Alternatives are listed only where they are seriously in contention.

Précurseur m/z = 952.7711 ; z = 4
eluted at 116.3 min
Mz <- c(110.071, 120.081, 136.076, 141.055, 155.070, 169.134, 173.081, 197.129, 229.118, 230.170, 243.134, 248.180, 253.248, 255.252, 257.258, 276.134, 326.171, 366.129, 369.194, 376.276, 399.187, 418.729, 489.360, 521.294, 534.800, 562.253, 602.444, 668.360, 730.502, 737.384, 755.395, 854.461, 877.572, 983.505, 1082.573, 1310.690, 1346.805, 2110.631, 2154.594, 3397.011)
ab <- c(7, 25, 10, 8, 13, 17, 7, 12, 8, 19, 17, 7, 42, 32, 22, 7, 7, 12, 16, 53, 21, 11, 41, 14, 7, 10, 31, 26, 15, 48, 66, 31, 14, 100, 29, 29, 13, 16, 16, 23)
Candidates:
1. (tmt)-FGSFSVEVIDPVSDYLELLETVFDFQLIK(tmt): 90%
Mods: a TMT 6/10/11-plex tag on the N-terminus and a TMT 6/10/11-plex tag on K29; Precursor error: +6.2 ppm; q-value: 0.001; Observed mass: 3807.055 Da; Order taken from the database: F1-S3, I9-D10, P11-D24
Fragment matches:
mz,ion
120.081,imm(F)
136.076,imm(Y)
169.134,internal PV-CO
197.129,internal PV
229.118,internal VE
230.170,cleaved tag
243.134,internal LE
276.134,internal FQ
326.171,internal IDP
366.129,internal SDY
376.276,y1
399.187,internal DPVS
489.360,y2
521.294,b3
562.253,internal PVSDY
602.444,y3
668.360,b4
730.502,y4
737.384,b5-H2O
755.395,b5
854.461,b6
877.572,y5
983.505,b7
1082.573,b8
1310.690,b10

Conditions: Sample organism: Lathyrus oleraceus subsp. oleraceus. Conditions of this sample: material: seed protein isolate. Enzymatic digestion was performed using trypsin. MS/MS acquired on Q Exactive.